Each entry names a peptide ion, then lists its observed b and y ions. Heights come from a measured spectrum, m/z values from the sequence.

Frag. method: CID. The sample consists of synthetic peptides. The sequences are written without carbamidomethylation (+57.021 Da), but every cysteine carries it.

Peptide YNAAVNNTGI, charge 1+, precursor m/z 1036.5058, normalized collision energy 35
420.188 4 b4+
518.257 70 y5+
519.256 33 b5+
617.325 40 y6+
633.299 28 b6+
688.362 26 y7+
747.342 72 b7+
759.400 65 y8+
848.390 100 b8+
873.442 7 y9+
905.411 46 b9+

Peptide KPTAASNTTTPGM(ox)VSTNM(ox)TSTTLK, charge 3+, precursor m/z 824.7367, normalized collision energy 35
275.166 2 y5++
361.245 2 y3+
462.292 4 y4+
469.277 4 b5+
487.251 3 b10++
506.753 2 y9++
549.324 4 y5+
550.269 8 y10++
556.309 1 b6+
564.288 1 b12++
599.803 4 y11++
637.806 4 b13++
650.372 5 y6+
670.352 5 b7+
673.321 4 y12++
687.340 17 b14++
730.856 6 b15++
750.358 100 y14++
771.400 9 b8+
781.380 6 b16++
797.407 11 y7+
800.881 15 y15++
851.405 2 y16++
872.447 6 b9+
901.929 3 y17++
911.450 14 y8+
962.443 10 b19++
973.495 49 b10+
1002.467 2 y19++
1005.959 4 b20++
1012.498 8 y9+
1056.483 4 b21++
1073.504 3 y21++
1099.530 27 y10+
1107.007 3 b22++
1127.569 2 b12+
1163.549 5 b23++
1198.598 6 y11+
1274.604 2 b13+
1373.673 4 b14+
1402.655 1 y13+
1499.708 4 y14+

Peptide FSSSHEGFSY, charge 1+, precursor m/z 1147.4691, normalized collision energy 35
473.203 1 y4+
546.231 10 b5+
602.246 4 y5+
675.273 44 b6+
732.295 24 b7+
739.305 21 y6+
826.337 10 y7+
879.363 95 b8+
913.369 13 y8+
966.395 100 b9+
1000.401 3 y9+

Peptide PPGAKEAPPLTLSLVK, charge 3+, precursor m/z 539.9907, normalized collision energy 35
195.113 1 b2+
226.137 2 b5++
246.181 1 y2+
290.658 1 b6++
323.171 6 b4+
326.177 15 b7++
330.718 2 y6++
359.265 1 y3+
374.703 42 b8++
387.260 1 y7++
423.229 16 b9++
435.787 9 y8++
446.297 7 y4+
451.266 9 b5+
479.771 45 b10++
484.313 100 y9++
519.832 3 y10++
530.295 11 b11++
559.381 9 y5+
580.309 3 b6+
586.837 7 b12++
630.353 6 b13++
651.346 53 b7+
660.429 47 y6+
686.895 9 b14++
712.430 16 y14++
736.430 9 b15++
748.399 3 b8+
760.956 86 y15++
773.513 19 y7+
870.566 50 y8+
958.536 2 b10+
967.619 11 y9+
1038.656 3 y10+

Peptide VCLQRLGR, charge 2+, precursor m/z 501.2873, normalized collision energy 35
175.119 38 y1+
232.140 40 y2+
251.166 4 y4++
260.106 74 b2+
315.196 6 y5++
345.224 70 y3+
371.738 53 y6++
373.190 28 b3+
385.721 4 b6++
451.753 70 y7++
629.384 26 y5+
657.350 43 b5+
742.468 40 y6+
770.434 34 b6+
827.456 100 b7+
902.499 4 y7+

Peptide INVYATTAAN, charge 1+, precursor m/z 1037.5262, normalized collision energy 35
477.230 4 y5+
548.267 5 y6+
561.303 7 b5+
662.351 5 b6+
711.331 6 y7+
763.398 11 b7+
810.399 3 y8+
834.436 74 b8+
905.473 100 b9+

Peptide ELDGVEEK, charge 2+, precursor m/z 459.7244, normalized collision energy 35
147.113 2 y1+
243.134 2 b2+
276.155 7 y2+
338.661 6 y6++
405.198 100 y3+
504.266 4 y4+
561.288 16 y5+
676.315 15 y6+

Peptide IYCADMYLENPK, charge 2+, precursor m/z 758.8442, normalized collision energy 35
244.166 12 y2+
277.155 14 b2+
358.208 40 y3+
437.185 28 b3+
487.251 30 y4+
508.222 7 b4+
600.335 40 y5+
620.770 94 y10++
623.249 13 b5+
702.302 31 y11++
763.398 5 y6+
894.439 33 y7+
917.353 24 b7+
1009.466 57 y8+
1030.437 24 b8+
1080.503 70 y9+
1159.480 47 b9+
1240.534 100 y10+
1273.523 28 b10+
1403.597 2 y11+